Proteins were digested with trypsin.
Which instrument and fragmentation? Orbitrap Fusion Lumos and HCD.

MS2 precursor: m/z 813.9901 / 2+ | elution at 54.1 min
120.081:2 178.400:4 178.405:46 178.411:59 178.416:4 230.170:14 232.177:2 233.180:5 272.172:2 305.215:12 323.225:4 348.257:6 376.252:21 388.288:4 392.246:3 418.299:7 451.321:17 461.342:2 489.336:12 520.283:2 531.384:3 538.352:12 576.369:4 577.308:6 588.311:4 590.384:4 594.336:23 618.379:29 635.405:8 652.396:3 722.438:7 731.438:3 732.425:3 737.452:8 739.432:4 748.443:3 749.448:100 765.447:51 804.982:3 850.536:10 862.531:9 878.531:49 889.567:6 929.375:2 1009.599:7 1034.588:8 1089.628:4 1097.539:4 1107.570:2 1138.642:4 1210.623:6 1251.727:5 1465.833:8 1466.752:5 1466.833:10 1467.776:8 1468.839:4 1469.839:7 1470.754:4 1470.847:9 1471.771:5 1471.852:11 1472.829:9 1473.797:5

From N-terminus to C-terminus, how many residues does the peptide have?
Its length is 9 residues.

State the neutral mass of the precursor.
Take the m/z, subtract 1.00728, multiply what remains by 2, and you get 1625.966 Da.

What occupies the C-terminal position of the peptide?
K = lysine.

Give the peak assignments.
whole tag	305.22
a1	348.26
b1	376.25
y1	451.32
a2	461.34
b2	489.34
b4-H2O	731.44
b4	749.45
y4	765.45
parent-H2O^2+	804.98
b5	862.53
y5	878.53
y7	1138.64
y8	1251.73

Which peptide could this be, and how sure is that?
[+304.2071]-AIM[+15.9949]LLEGQK[+304.2071]
ID confidence: 90%
Probable second peptide in the scan: [+304.2071]-LLTC[+57.0215]IEPPQPR (2+), giving y2 272.17, b2 531.38, y5 594.34, b6 1034.59, y9 1097.54, y10 1210.62